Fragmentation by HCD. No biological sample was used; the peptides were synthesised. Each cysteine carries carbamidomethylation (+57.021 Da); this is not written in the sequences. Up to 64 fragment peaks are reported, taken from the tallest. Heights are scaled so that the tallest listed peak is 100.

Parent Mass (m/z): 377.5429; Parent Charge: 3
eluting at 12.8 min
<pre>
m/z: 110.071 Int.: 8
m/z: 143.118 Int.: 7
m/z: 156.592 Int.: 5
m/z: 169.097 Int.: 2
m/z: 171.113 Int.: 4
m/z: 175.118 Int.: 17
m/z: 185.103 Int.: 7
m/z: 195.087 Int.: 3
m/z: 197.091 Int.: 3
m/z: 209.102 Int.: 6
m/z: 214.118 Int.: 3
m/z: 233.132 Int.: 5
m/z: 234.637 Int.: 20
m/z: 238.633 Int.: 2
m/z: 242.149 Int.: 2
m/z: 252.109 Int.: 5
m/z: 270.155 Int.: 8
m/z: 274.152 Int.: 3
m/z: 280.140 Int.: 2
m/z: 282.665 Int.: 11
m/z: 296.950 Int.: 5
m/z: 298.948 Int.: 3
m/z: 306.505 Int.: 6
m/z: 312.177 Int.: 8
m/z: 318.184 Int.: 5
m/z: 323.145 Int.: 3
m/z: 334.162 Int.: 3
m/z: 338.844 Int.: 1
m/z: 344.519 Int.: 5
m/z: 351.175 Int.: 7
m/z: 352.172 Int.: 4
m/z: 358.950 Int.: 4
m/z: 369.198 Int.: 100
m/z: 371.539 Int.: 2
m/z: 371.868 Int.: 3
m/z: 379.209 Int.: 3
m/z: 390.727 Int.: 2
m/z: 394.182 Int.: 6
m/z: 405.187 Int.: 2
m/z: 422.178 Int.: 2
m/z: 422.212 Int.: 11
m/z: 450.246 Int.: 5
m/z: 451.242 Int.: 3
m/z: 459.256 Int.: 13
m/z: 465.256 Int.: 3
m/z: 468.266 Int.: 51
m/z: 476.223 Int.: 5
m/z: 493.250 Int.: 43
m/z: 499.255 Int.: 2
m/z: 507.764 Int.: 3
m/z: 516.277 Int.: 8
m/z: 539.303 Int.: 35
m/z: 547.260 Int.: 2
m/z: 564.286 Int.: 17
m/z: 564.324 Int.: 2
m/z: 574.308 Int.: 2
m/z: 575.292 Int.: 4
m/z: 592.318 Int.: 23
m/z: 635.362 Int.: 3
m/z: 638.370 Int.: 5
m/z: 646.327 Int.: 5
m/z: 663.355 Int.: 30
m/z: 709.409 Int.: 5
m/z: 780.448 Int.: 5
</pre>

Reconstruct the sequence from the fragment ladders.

Precursor neutral mass is 1129.607 Da (m/z 377.5429, charge state 3+).

y ions: C-terminus first, starting mass water plus a proton (19.018):
y1 175.118: +156.100 = R
y2 312.177: +137.059 = H
y3 369.198: +57.021 = G
y4 468.266: +99.068 = V
y5 539.303: +71.037 = A
y6 638.370: +99.067 = V
y7 709.409: +71.039 = A
y8 780.448: +71.039 = A
Subtracting the last y ion from MH+: 350.17 = a gap of unknown composition

b series read N-terminus first; origin at a proton (1.007):
b2 214.118: +213.111 = possibly G + R, or N + V
b3 351.175: +137.057 = H
b4 422.212: +71.037 = A
b5 493.250: +71.038 = A
b6 592.318: +99.068 = V
b7 663.355: +71.037 = A

Result: <gap 213.111>HAAVAVGHR, incomplete where a mass is shown.

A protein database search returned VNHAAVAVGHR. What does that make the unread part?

VN weighs 213.111, for the gap of 213.111.
Total: 1129.610 Da calculated, 1129.607 Da from the precursor.

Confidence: 99%
Peak identities:
ion	m/z
y1	175.118
y2	312.177
y2²⁺	156.592
y3	369.198
y3²⁺	185.103
y4	468.266
y4²⁺	234.637
y5	539.303
y5²⁺	270.155
y6	638.370
y7	709.409
y8	780.448
y8²⁺	390.727
y9²⁺	459.256
y9³⁺	306.505
y10²⁺	516.277
y10³⁺	344.519
b2	214.118
b3	351.175
b4	422.212
b5	493.250
b6	592.318
b7	663.355
y3-NH3	352.172
y4-NH3	451.242
y10-NH3²⁺	507.764
b2-NH3	197.091
b4-NH3	405.187
b5-NH3	476.223
b6-H2O	574.308
b6-NH3	575.292
b7-NH3	646.327
a5	465.256
a6	564.324
a7	635.362
precursor-H2O³⁺	371.539
precursor-NH3³⁺	371.868
int(AV-CO)	143.118
int(AV)	171.113
int(GH)	195.087
int(HA)	209.102
int(AAV)	242.149
int(NH)	252.109
int(HAA)	280.140
int(NHA)	323.145
int(HAAV)	379.209
int(NHAA)	394.182
Imm-H	110.071